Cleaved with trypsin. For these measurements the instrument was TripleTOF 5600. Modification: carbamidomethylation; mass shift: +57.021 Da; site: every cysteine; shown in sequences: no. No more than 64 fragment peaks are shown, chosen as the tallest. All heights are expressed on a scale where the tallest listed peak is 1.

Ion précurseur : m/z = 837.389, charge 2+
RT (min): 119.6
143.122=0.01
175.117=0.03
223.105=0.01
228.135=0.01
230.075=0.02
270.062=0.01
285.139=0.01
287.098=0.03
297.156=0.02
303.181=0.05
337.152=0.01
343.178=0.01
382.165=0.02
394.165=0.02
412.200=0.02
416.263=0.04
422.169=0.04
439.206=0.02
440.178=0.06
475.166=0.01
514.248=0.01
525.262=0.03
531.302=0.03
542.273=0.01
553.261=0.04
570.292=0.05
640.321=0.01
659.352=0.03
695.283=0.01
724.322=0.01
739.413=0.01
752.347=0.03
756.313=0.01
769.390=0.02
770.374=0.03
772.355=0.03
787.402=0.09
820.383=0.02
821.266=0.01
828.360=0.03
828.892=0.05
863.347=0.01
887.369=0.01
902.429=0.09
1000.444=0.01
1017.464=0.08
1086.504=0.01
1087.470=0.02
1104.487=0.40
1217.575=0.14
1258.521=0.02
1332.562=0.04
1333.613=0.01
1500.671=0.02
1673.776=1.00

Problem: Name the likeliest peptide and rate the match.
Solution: GLGNDISDDQQDIQR, probability 99%

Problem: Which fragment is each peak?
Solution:
y1	175.117
y2	303.181
y3	416.263
y5	659.352
y6	787.402
y7	902.429
y8	1017.464
y9	1104.487
y10	1217.575
y13^2+	752.347
b3	228.135
b6	570.292
b8	772.355
b9	887.369
b12	1258.521
y6-H2O	769.390
y6-NH3	770.374
y8-NH3	1000.444
y9-NH3	1087.470
b5-NH3	440.178
b6-NH3	553.261
p-NH3^2+	828.892
p	1673.776
internal-GND	287.098